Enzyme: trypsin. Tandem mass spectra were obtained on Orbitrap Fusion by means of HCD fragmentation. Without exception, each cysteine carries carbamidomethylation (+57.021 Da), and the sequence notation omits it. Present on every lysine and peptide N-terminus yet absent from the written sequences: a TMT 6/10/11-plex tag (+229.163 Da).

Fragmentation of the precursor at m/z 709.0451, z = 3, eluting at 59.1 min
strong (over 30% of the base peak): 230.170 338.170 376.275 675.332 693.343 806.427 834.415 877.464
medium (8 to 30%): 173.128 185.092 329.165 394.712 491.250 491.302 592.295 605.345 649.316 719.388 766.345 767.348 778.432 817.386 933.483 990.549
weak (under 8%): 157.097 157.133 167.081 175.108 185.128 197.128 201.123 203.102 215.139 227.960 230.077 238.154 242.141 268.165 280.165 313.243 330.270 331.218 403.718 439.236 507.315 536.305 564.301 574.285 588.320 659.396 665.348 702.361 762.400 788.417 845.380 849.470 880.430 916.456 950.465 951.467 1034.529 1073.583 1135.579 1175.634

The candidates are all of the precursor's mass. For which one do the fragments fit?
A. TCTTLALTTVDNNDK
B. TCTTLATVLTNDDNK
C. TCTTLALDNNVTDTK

The answer is TCTTLALTTVDNNDK, option A. How many b and y ions does each candidate match? 15 for A, 9 for B and 9 for C.

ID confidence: 99%
Annotated peaks: y1 at 376.275, y2 at 491.302, y3 at 605.345, y4 at 719.388, y5 at 834.415, y6 at 933.483, y7 at 1034.529, y8 at 1135.579, b1 at 331.218, b2 at 491.250, b3 at 592.295, b4 at 693.343, b5 at 806.427, b6 at 877.464, b7 at 990.549, y3-NH3 at 588.320, y4-NH3 at 702.361, y5-NH3 at 817.386, y6-NH3 at 916.456, b3-H2O at 574.285, b4-H2O at 675.332, b5-H2O at 788.417, b8-H2O at 1073.583, a3 at 564.301, a4 at 665.348, a5 at 778.432, a6 at 849.470, int. LA-CO at 157.133, int. TV-CO at 173.128, int. TT-CO at 175.108, int. TT-H2O at 185.092, int. LA at 185.128, int. TL-H2O at 197.128, int. TV at 201.123, int. TT at 203.102, int. TL at 215.139, int. DN at 230.077, tag ion at 230.170